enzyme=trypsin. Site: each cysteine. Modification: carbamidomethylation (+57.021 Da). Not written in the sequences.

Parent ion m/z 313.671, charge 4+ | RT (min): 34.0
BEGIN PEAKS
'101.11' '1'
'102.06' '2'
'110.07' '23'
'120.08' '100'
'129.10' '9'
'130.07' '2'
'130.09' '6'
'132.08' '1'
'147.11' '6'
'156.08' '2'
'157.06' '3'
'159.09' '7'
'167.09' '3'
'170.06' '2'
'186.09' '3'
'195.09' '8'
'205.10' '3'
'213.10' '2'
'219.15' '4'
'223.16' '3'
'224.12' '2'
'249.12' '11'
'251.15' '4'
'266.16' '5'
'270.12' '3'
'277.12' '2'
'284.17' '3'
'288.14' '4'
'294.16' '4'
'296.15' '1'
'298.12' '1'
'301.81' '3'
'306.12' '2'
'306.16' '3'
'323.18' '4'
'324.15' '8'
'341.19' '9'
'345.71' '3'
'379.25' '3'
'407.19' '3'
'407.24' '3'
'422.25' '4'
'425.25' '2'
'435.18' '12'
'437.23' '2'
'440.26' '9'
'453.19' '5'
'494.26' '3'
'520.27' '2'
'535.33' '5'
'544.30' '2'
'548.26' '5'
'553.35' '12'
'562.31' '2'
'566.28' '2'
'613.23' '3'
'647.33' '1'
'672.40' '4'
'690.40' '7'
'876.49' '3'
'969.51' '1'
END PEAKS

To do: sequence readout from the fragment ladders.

The neutral mass is 1250.655 Da for the 4+ precursor at m/z 313.671.

y ladder from the C-terminus, baseline water + proton = 19.018:
y1 147.11: +128.09 = K
y2 284.17: +137.06 = H
y3 341.19: +57.02 = G
y4 440.26: +99.07 = V
y5 553.35: +113.09 = L/I
y6 690.40: +137.05 = H
y7 876.49: +186.09 = W
Taking the last y ion from MH+ leaves 375.17 = a gap, left open

So far the sequence reads [375.17 Da]WHLVGHK, with masses in place of the unread parts. Any L could be I.

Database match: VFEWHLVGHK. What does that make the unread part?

VFE accounts for the 375.17 gap (calc. 375.179).
Whole peptide: calculated 1250.656 Da, measured 1250.655.

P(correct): 99%
Fragment matches: imm. K = 101.11; imm. E = 102.06; imm. H = 110.07; imm. F = 120.08; y1-H2O = 129.10; y1-NH3 = 130.09; y1 = 147.11; imm. W = 159.09; int(GH-CO) = 167.09; int(GH) = 195.09; a2 = 219.15; int(HL-CO) = 223.16; int(FE-CO) = 249.12; int(HL) = 251.15; y2-H2O = 266.16; int(FE) = 277.12; y2 = 284.17; int(VGH) = 294.16; int(WH-CO) = 296.15; y3-H2O = 323.18; int(WH) = 324.15; y3 = 341.19; y6^2 = 345.71; int(HLVG) = 407.24; y4-H2O = 422.25; int(EWH-H2O) = 435.18; int(WHL) = 437.23; y4 = 440.26; int(EWH) = 453.19; y8-H2O^2 = 494.26; y5 = 553.35; int(EWHL) = 566.28; y6 = 690.40; y7 = 876.49